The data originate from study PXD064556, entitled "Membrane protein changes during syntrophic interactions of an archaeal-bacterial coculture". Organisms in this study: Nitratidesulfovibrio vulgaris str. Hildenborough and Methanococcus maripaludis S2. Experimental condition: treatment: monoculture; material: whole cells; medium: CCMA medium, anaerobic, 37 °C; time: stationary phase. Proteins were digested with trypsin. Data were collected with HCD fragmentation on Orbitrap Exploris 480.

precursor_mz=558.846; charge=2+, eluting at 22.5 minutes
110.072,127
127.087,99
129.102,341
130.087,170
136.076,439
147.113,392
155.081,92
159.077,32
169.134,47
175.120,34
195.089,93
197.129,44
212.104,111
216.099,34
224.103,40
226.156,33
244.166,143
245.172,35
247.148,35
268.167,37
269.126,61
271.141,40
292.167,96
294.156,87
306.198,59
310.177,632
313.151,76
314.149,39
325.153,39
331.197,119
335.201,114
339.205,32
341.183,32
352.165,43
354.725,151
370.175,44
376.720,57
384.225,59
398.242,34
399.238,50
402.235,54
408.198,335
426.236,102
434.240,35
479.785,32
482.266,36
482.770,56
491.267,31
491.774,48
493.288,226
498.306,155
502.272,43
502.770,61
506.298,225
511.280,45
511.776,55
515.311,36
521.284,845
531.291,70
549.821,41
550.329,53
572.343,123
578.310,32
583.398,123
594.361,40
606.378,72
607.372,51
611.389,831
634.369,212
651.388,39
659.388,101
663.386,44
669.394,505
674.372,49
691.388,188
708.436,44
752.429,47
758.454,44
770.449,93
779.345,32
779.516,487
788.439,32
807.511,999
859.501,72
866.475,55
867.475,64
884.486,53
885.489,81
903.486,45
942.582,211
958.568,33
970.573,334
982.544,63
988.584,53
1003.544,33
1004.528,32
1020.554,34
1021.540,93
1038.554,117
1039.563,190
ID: RLEVIPVYK
Probability: 99%
Modified residues: none | Formula: C53H89N13O13 | Calculated monoisotopic mass: 1115.6703 Da | Source protein: Carbamoyl phosphate synthase large chain (carB, Q6LYH8) | Species: Methanococcus maripaludis
Assigned peaks: y1-H2O = 129.102, y1-NH3 = 130.087, imm Y = 136.076, y1 = 147.113, y2-H2O = 292.167, b5++ = 306.198, y2 = 310.177, b6++ = 354.725, b3 = 399.238, b4 = 498.306, y4 = 506.298, prec-NH3++ = 550.329, a5 = 583.398, b5-NH3 = 594.361, b5 = 611.389, b6 = 708.436, a7 = 779.516, b7 = 807.511, a8 = 942.582, b8 = 970.573
Looks chimeric with: HGVNIIGPNTPGLASPK [z=3] - b2 = 195.089, y2 = 244.166, b3 = 294.156, y3 = 331.197, y4 = 402.235, b4 = 408.198, b5 = 521.284, y6 = 572.343, b6 = 634.369, y7 = 669.394, b7 = 691.388, b8 = 788.439, y9 = 884.486, y11 = 1038.554